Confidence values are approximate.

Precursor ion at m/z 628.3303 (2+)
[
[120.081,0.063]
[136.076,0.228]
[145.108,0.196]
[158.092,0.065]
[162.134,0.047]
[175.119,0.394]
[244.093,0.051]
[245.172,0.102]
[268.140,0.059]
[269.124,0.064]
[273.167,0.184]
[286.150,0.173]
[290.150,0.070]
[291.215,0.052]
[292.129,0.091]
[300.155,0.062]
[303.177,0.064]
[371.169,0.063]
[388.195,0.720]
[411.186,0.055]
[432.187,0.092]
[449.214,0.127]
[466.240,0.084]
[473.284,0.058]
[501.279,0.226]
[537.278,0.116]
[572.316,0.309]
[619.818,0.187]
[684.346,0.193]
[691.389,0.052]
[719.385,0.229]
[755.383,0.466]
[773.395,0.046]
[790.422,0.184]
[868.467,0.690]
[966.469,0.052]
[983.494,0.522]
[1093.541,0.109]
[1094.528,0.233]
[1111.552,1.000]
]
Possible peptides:
  [iTRAQ4plex]-QDIAFAYQR - confident
Molecular formula: C54[13C]3H86N15[15N]O16; Error: -1.5 ppm; Backbone bonds with an ion: 8 of 8; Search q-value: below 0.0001; From protein: Annexin A2 (Anxa2, P07356); Residues: 69-77; Species: Mus musculus; Residues the ladder does not order: none
Explained peaks: 388.195 -> b2; 868.467 -> y7; 983.494 -> y8; 755.383 -> y6; 175.119 -> y1; 572.316 -> b4; 719.385 -> b5; 136.076 -> imm(Y); 501.279 -> b3; 145.108 -> intact tag; 684.346 -> y5; 619.818 -> prec-NH3^2; 273.167 -> b1; 790.422 -> b6; 286.150 -> y2-NH3; 449.214 -> y3-NH3; 537.278 -> y4; 245.172 -> a1; 292.129 -> internal YQ; 466.240 -> y3; 290.150 -> internal AFA; 158.092 -> y1-NH3; 303.177 -> y2; 120.081 -> imm(F); 371.169 -> b2-NH3; 300.155 -> internal DIA; 473.284 -> a3; 691.389 -> a5; 966.469 -> y8-NH3; 773.395 -> b6-NH3

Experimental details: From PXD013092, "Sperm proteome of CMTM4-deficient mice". Sample source (organism): Mus musculus. Experimental condition: material: sperm; itraq mix: Cmtm4 knockout and wild type. The peptides come from proteins digested with trypsin. Instrument = Q Exactive.